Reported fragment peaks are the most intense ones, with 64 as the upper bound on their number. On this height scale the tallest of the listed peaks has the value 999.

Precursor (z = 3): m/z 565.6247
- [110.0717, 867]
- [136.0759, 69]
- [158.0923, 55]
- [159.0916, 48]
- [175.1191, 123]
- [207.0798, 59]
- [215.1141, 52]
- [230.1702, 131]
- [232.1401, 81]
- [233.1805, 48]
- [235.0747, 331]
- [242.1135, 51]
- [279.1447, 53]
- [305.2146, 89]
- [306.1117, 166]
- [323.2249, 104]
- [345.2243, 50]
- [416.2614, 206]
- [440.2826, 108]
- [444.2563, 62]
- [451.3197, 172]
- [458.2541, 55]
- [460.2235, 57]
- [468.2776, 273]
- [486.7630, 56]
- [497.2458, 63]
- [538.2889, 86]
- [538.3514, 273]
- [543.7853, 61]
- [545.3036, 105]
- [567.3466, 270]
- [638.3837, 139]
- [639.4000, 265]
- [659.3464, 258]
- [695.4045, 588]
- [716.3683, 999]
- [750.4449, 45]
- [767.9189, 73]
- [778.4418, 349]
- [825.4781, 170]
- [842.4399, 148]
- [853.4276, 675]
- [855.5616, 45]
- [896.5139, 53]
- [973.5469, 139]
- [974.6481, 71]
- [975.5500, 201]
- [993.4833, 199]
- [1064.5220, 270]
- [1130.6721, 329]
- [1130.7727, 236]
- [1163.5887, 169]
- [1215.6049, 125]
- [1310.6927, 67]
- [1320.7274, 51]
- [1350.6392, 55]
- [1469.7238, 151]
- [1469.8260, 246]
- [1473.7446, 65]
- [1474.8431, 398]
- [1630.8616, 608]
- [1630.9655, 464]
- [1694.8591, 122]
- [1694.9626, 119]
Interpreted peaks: 175.1191 = y1; 232.1401 = y2; 345.2243 = y3; 416.2614 = y4; 545.3036 = y5; 659.3464 = y6; 716.3683 = y7; 853.4276 = y8; 468.2776 = b1; 567.3466 = b2; 638.3837 = b3; 695.4045 = b4; 842.4399 = b5; 1350.6392 = b10; 158.0923 = y1-17; 215.1141 = y2-17; 993.4833 = y10-64; 1064.5220 = y11-64; 1163.5887 = y12-64; 778.4418 = b5-64; 1215.6049 = b9-64; 440.2826 = a1; 1694.8591 = p; 110.0717 = Imm-H; 136.0759 = Imm-Y; 305.2146 = tag ion
Peptide matches: {"(+304.21)-YVAGM(+15.99)HGNEALGR": "99%"}
Modified residues: a TMTpro tag on the N-terminus and oxidation on M5; Elemental formula: C66[13C]7H116N20[15N]2O22S; Theoretical neutral mass: 1693.8531 Da; Mass error: -0.5 ppm; Cleavages seen: 12 of 12; Neutral mass: 1693.852 Da; Stretches of unproven order: none

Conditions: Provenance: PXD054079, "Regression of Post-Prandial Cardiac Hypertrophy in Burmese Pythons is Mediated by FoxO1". Sample from Python bivittatus. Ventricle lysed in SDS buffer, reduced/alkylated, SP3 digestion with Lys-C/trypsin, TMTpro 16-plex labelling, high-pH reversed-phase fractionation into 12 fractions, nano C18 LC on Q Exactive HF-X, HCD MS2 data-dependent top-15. Experimental condition: material: heart ventricle tissue; mixed: pooled feeding timepoints (TMT multiplex). The sample was digested using trypsin. These spectra were measured on Q Exactive HF-X. Fragments with a clear isotope pattern were recalculated as singly charged ions.